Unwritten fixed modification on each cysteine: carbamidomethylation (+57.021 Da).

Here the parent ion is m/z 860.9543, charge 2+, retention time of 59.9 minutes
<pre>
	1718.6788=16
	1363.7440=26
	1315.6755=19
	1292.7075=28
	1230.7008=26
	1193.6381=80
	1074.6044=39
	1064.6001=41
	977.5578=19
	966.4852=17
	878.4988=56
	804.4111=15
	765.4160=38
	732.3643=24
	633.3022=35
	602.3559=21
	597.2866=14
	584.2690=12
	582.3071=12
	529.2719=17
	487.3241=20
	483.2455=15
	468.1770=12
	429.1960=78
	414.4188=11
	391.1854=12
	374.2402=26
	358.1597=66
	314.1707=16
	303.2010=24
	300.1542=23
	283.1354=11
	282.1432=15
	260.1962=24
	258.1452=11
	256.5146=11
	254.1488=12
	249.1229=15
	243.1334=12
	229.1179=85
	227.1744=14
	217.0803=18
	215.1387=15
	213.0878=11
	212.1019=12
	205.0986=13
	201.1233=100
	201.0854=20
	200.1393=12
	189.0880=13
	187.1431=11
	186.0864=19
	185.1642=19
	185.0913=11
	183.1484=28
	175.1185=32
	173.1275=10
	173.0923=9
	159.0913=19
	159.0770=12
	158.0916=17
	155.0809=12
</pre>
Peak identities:
303.2010  y3 +GVK
374.2402  y4 +A
487.3241  y5 +I
602.3559  y6 +D
765.4160  y7 +Y
878.4988  y8 +L
977.5578  y9 +V
1064.6001  y10 +S
1193.6381  y11 +E
1292.7075  y12 +V
1363.7440  y13 +A
229.1179  b2 +DL
358.1597  b3 +E
429.1960  b4 +A
201.1233  a2
173.0923  int(EA-CO)
189.0880  int(ES-CO)
201.0854  int(EA)
215.1387  int(LE-CO)
217.0803  int(ES)
243.1334  int(LE)
282.1432  int(EAV-H2O)
300.1542  int(EAV)
314.1707  int(LEA)
Shortlist:
1. DLEAVESVLYDIAGVK | 99%
Precursor error: +0.6 ppm

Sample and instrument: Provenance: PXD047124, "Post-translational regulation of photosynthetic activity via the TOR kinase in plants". Taxonomy: Nicotiana benthamiana. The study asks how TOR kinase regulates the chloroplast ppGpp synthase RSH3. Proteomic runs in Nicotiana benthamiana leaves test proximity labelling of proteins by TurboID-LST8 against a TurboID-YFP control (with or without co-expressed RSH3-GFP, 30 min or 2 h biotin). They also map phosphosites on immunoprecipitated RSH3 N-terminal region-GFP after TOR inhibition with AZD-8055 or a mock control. Protease for the digest: trypsin. Instrument: Q Exactive; fragmentation: HCD.